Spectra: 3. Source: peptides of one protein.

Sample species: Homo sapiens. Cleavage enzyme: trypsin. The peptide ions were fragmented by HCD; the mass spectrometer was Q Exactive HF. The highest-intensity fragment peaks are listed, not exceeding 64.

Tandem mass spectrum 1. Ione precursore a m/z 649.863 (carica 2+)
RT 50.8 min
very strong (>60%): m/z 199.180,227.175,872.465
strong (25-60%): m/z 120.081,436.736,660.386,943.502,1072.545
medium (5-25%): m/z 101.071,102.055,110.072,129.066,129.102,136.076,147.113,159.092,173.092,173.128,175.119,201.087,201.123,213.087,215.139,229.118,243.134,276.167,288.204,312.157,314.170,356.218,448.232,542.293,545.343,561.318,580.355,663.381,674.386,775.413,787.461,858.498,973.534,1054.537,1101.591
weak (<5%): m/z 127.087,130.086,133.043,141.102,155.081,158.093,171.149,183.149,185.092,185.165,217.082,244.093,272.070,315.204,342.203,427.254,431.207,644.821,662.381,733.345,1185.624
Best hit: LLEAPDVLC(cam)LR, probability 0.99
Marked peaks: Imm-E = 102.06, Imm-C(cam) = 133.04, y1-NH3 = 158.09, EA-CO internal = 173.09, y1 = 175.12, PD-CO internal = 185.09, a2 = 199.18, EA internal = 201.09, PD internal = 213.09, LE-CO internal = 215.14, b2 = 227.18, LE internal = 243.13, y2 = 288.20, PDV internal = 312.16, LEA internal = 314.17, b3 = 356.22, b4 = 427.25, y3-NH3 = 431.21, y7++ = 436.74, y3 = 448.23, y4 = 561.32, y5 = 660.39, y6 = 775.41, y7 = 872.47, y8 = 943.50, y9-H2O = 1054.54, y9 = 1072.55, y10 = 1185.62

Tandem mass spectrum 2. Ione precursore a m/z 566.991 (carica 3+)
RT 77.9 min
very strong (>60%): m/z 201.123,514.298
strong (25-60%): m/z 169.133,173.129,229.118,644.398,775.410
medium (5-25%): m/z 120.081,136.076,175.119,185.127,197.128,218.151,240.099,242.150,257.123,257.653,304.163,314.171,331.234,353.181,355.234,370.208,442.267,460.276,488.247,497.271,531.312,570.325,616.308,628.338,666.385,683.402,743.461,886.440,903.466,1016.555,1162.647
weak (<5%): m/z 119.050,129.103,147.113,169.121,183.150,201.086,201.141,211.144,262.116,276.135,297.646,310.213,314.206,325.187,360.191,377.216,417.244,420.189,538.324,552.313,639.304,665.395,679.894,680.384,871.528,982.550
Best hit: SLIQQLLQFNPLER, probability 0.99
Marked peaks: Imm-F = 120.08, a2 = 173.13, y1 = 175.12, PL-CO internal = 183.15, b2 = 201.12, PL internal = 211.14, IQ internal = 242.15, QQ internal = 257.12, y4++ = 257.65, QF internal = 276.14, y2 = 304.16, b3 = 314.21, NPL internal = 325.19, LIQ internal = 355.23, IQQ internal = 370.21, y3 = 417.24, b4 = 442.27, y4-NH3 = 497.27, y4 = 514.30, b5-H2O = 552.31, b5 = 570.33, y5 = 628.34, b6-H2O = 665.40, b6-NH3 = 666.39, b6 = 683.40, y6 = 775.41, y7-NH3 = 886.44, y7 = 903.47, y8 = 1016.56

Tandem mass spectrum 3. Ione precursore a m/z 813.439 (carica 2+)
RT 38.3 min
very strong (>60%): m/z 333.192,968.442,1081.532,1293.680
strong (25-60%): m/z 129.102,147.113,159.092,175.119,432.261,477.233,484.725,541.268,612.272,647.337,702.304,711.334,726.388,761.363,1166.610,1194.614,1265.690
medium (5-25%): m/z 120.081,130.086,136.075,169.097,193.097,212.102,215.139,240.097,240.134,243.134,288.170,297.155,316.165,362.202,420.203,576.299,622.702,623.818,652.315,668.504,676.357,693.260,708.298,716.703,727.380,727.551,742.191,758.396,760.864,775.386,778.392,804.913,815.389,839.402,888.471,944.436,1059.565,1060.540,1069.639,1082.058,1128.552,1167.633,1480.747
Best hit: RNPEDVQEIIVWK, probability 0.99
Marked peaks: y1-H2O = 129.10, y1-NH3 = 130.09, y1 = 147.11, Imm-W = 159.09, NP internal = 212.10, EI-CO internal = 215.14, EI internal = 243.13, y2-NH3 = 316.17, y2 = 333.19, b7++ = 420.20, y3 = 432.26, b8++ = 484.73, b9++ = 541.27, b5 = 612.27, b11++ = 647.34, b6 = 711.33, y12-H2O++ = 726.39, p-NH3++ = 804.91, b7 = 839.40, b8 = 968.44, b9 = 1081.53, a10 = 1166.61, b10 = 1194.61, a11 = 1265.69, b11 = 1293.68

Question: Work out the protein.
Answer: Ribosomal protein S6 kinase delta-1 (RPS6KC1, Q96S38).

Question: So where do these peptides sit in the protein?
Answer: RNPEDVQEIIVWK (40-52), LLEAPDVLCLR (725-735), SLIQQLLQFNPLER (1026-1039).

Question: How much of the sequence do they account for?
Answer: Coverage 4% (38/1066 residues).